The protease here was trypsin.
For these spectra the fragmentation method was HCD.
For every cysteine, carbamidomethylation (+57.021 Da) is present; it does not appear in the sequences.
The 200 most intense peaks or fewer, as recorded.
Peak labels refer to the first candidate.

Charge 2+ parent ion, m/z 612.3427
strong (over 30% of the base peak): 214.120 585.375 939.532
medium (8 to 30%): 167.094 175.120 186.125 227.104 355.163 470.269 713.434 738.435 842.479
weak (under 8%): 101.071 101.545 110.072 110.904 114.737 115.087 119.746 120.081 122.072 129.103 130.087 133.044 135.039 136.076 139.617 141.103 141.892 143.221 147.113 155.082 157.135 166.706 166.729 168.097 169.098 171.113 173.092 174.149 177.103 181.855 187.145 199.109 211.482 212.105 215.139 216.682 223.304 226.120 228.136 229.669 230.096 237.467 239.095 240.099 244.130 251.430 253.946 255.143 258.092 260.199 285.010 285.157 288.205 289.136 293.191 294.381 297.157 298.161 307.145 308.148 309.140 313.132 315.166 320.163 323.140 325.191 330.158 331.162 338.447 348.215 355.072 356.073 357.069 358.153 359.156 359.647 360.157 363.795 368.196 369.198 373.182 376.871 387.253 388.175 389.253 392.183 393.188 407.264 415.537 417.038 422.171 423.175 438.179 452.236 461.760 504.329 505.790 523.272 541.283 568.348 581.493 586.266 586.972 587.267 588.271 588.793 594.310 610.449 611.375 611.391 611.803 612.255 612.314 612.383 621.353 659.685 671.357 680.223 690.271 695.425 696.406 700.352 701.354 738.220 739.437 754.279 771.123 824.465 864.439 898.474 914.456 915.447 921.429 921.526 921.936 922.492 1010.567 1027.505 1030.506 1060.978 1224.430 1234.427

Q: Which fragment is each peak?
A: 175.12: y1 +R; 288.21: y2 +L; 389.25: y3 +T; 585.38: y5 +PV; 293.19: y5^2; 713.43: y6 +Q; 842.48: y7 +E; 939.53: y8 +P; 470.27: y8^2; 1010.57: y9 +A; 505.79: y9^2; 214.12: b2 +[Carbamyl]-GL; 285.16: b3 +A; 568.35: y5-NH3; 695.43: y6-H2O; 696.41: y6-NH3; 348.22: y6-H2O^2; 824.47: y7-H2O; 921.53: y8-H2O; 461.76: y8-NH3^2; 186.13: a2; 141.10: internal AP-CO; 169.10: internal AP; 187.15: internal TL-CO; 199.11: internal PE-CO; 215.14: internal TL; 226.12: internal QP; 227.10: internal PE; 325.19: internal QPV; 355.16: internal PEQ; 101.07: immonium Q

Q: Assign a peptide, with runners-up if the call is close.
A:
1) [Carbamyl]-GLAPEQPVTLR	high, 99%

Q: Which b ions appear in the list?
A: b2 and b3.

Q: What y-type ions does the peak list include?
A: y1, y2, y3, y5, y6, y7, y8 and y9.